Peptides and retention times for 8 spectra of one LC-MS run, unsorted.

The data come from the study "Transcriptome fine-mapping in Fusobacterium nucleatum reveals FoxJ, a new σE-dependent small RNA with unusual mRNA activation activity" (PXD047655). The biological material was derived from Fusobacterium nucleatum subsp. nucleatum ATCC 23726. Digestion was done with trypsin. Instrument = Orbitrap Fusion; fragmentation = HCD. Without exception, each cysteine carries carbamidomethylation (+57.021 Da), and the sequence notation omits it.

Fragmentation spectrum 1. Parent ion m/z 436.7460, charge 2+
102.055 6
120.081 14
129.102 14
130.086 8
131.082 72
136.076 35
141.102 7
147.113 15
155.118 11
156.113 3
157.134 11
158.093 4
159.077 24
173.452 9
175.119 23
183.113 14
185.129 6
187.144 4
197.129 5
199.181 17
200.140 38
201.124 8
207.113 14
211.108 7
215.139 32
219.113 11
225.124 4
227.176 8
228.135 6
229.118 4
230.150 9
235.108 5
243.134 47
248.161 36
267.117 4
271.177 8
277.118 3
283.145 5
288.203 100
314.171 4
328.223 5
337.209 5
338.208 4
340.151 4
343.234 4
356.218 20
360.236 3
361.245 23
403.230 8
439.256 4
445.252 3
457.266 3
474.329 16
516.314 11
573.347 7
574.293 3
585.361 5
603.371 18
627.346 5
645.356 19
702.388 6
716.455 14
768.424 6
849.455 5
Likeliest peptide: NLELDIR 98%
Peak assignments: y2 (288.20), a2 (200.14), y1 (175.12), int(LEL) (356.22), y5 (645.36), y4 (516.31), y2-NH3 (271.18), y3 (403.23), b2-NH3 (211.11), b2 (228.14), imm. E (102.06), y5-H2O (627.35), y1-NH3 (158.09), int(LEL-H2O) (338.21), b3-NH3 (340.15)
Probable co-eluting peptide: IIAYFENVGRK, 3+, precursor 437.25. Ions: y1 (147.11), b2 (227.18), y3 (360.24), y5 (573.35), y6 (702.39), y7 (849.46)
Recorded at 72.5 min

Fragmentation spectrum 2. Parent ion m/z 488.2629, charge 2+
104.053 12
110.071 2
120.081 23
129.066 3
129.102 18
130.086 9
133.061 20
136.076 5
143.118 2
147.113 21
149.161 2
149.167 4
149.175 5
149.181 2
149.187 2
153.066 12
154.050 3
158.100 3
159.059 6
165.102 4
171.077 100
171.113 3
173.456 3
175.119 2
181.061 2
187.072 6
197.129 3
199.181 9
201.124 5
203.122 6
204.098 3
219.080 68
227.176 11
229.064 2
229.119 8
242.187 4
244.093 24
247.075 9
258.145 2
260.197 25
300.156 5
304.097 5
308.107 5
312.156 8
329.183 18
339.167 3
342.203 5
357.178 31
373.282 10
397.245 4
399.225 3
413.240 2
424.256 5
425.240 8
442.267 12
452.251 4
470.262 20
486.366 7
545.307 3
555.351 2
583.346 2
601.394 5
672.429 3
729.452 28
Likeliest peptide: DMGADLLLK 99%
Peak assignments: a2 (219.08), int(GADL) (357.18), y7 (729.45), y2 (260.20), int(GAD) (244.09), y1 (147.11), y1-H2O (129.10), imm. M (104.05), y3 (373.28), b2 (247.08), y1-NH3 (130.09), y4 (486.37), int(ADL) (300.16), int(DLL) (342.20), b3 (304.10), y5 (601.39), y2-H2O (242.19), y6 (672.43), int(ADLL) (413.24), b2-H2O (229.06)
Recorded at 86.1 min

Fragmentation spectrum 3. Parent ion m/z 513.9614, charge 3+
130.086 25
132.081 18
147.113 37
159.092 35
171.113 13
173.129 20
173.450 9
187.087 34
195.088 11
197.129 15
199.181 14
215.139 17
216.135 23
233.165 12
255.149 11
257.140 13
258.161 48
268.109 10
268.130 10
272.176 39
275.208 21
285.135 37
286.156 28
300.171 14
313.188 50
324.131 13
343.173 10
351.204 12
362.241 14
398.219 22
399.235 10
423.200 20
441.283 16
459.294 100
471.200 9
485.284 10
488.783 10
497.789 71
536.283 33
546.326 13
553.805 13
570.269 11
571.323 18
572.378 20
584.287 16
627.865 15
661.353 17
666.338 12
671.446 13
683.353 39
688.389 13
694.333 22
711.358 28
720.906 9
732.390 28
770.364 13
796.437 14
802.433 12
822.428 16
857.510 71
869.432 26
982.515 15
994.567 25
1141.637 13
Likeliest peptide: VWIFHGEVLPSKK 99%
Peak assignments: y4 (459.29), y9++ (497.79), y8 (857.51), int(PSK) (313.19), a2 (258.16), int(WI-CO) (272.18), int(FH) (285.14), y1 (147.11), imm. W (159.09), b2 (286.16), b7 (869.43), y1-NH3 (130.09), y9 (994.57), int(SK) (216.14), int(IFH) (398.22), y2 (275.21), int(HGEV) (423.20), y5 (572.38), y10++ (571.32), y4-H2O (441.28), y11++ (627.87), int(WI) (300.17), y3 (362.24), int(HGE) (324.13), int(FH-CO) (257.14), y10 (1141.64), y6 (671.45), int(HG) (195.09), y9-H2O++ (488.78), int(FHGE) (471.20), y12++ (720.91)
Probable co-eluting peptide: RADGFFKPTSIVADGQTLK, 4+, precursor 513.53. Ions: b3 (343.17), y5 (546.33), y6 (661.35), b6 (694.33), y7 (732.39), b7 (822.43)
Recorded at 78.2 min

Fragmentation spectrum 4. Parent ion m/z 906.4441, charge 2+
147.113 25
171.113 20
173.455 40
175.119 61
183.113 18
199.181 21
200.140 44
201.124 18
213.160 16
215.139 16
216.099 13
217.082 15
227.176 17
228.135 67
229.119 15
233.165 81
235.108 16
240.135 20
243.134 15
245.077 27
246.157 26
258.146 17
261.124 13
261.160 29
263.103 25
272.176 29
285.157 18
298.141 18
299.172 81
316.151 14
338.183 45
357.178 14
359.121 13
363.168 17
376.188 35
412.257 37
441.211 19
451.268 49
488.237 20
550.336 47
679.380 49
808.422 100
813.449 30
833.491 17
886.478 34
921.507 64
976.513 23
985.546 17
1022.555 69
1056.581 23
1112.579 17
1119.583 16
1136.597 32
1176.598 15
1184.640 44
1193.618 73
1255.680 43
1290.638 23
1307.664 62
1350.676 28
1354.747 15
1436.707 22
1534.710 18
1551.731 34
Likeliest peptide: LFDENGNTIEEVIYR 99%
Peak assignments: y6 (808.42), a2 (233.17), y10 (1193.62), y8 (1022.56), y7 (921.51), y11 (1307.66), y1 (175.12), y3 (451.27), y5 (679.38), y4 (550.34), y2 (338.18), b3 (376.19), y13 (1551.73), y9 (1136.60), b2 (261.16), int(DE) (245.08), int(FD) (263.10), y11-NH3 (1290.64), y12 (1436.71), int(EV-CO) (201.12), y13-NH3 (1534.71), int(VI) (213.16), int(FD-CO) (235.11), int(TI) (215.14), int(IE) (243.13), int(DE-CO) (217.08), int(EV) (229.12), y10-NH3 (1176.60), int(NT) (216.10), int(DEN) (359.12)
Recorded at 99.4 min

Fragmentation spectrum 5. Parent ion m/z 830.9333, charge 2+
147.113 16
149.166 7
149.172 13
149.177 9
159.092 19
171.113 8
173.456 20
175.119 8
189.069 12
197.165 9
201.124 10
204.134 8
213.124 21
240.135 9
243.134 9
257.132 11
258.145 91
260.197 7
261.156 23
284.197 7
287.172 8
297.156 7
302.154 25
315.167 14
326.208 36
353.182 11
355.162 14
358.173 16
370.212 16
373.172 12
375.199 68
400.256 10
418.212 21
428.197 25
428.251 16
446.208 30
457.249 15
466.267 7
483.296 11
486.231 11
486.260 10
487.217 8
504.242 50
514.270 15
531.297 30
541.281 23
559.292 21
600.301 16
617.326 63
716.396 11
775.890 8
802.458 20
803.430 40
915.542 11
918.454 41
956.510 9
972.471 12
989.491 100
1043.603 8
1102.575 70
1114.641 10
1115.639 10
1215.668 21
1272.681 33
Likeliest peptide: SGLMGLIADSVLENGGK 99%
Peak assignments: y10 (989.49), b3 (258.15), y11 (1102.58), y4 (375.20), y6 (617.33), y5 (504.24), y9 (918.45), y8 (803.43), y13 (1272.68), a6 (531.30), b5 (446.21), int(GLM) (302.15), b5-H2O (428.20), b6-H2O (541.28), y3 (261.16), y12 (1215.67), b6 (559.29), a5 (418.21), y4-NH3 (358.17), y6-NH3 (600.30), y1 (147.11), int(MG) (189.07), y10-NH3 (972.47), int(ADSV) (373.17), y5-H2O (486.23), y7 (716.40), int(LE) (243.13), b3-H2O (240.14), int(GL) (171.11), y5-NH3 (487.22), y2 (204.13), int(GLI) (284.20)
Recorded at 121.6 min

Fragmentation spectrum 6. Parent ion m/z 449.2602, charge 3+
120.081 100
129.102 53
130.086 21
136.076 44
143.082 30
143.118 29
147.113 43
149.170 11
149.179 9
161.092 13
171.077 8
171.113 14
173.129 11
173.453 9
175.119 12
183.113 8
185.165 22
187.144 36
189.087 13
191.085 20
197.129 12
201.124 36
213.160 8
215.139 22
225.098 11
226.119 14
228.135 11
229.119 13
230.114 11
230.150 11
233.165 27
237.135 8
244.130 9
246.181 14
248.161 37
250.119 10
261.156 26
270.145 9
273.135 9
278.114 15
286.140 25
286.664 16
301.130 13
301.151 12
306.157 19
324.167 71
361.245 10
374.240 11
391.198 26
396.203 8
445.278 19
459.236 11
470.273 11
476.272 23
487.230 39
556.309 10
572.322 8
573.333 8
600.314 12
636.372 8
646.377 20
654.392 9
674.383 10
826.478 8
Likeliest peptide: STVTIGLTQALNK 99%
Peak assignments: y1-H2O (129.10), y1 (147.11), y2 (261.16), y1-NH3 (130.09), y4 (445.28), b2 (189.09), a2 (161.09), y3 (374.24), y5-NH3 (556.31), y6 (674.38), y2-NH3 (244.13), b3-H2O (270.15), y8-H2O (826.48), y5 (573.33), b2-H2O (171.08)
Recorded at 80.4 min

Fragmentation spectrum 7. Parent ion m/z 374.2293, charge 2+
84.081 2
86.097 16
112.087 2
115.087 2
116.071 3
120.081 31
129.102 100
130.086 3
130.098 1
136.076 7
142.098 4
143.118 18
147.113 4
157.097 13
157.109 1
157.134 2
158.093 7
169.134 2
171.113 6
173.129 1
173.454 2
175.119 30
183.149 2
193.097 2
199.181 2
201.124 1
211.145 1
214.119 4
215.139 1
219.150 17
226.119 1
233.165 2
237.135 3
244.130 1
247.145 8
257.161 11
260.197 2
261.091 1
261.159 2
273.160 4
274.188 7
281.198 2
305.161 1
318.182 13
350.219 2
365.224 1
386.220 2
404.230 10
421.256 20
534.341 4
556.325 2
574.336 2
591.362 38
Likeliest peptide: GVGIFVR 99%
Peak assignments: a2 (129.10), y5 (591.36), imm. F (120.08), y1 (175.12), y3 (421.26), int(GI-CO) (143.12), int(FV-CO) (219.15), imm. L/I (86.10), b2 (157.10), int(GIF) (318.18), y2-NH3 (257.16), y3-NH3 (404.23), int(FV) (247.15), y1-NH3 (158.09), y2 (274.19), int(GI) (171.11), b3 (214.12), y4 (534.34), int(IF) (261.16), imm. R-NH3 (112.09), y5-NH3 (574.34), int(IF-CO) (233.17), y1-H2O (157.11), precursor-H2O++ (365.22)
Recorded at 69.3 min

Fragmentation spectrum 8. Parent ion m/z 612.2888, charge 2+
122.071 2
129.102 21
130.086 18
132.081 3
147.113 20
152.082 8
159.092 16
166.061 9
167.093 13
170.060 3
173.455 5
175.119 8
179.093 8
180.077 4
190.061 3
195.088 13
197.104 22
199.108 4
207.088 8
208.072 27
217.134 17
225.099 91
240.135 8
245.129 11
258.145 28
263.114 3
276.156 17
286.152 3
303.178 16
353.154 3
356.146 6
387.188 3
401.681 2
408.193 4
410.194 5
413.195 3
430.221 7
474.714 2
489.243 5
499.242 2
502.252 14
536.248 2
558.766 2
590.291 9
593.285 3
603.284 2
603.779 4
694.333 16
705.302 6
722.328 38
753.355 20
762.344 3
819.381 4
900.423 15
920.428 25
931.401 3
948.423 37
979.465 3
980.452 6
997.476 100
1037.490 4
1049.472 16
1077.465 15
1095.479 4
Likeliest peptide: WSRYEPEEK 99%
Peak assignments: b5 (722.33), b7 (948.42), y2-H2O (258.15), a7 (920.43), y1-H2O (129.10), y1 (147.11), y1-NH3 (130.09), y2 (276.16), a8 (1049.47), a5 (694.33), imm. W (159.09), b8 (1077.47), y4 (502.25), b3 (430.22), int(EPE) (356.15), b5-NH3 (705.30), b6++ (410.19), precursor-NH3++ (603.78), y8 (1037.49), b6 (819.38), y3-H2O (387.19), b3-NH3 (413.20), b5-NH3++ (353.15), b7-NH3 (931.40), b4 (593.29), precursor-H2O++ (603.28), b6-NH3++ (401.68), b7++ (474.71), int(SRYE) (536.25)
Recorded at 42.4 min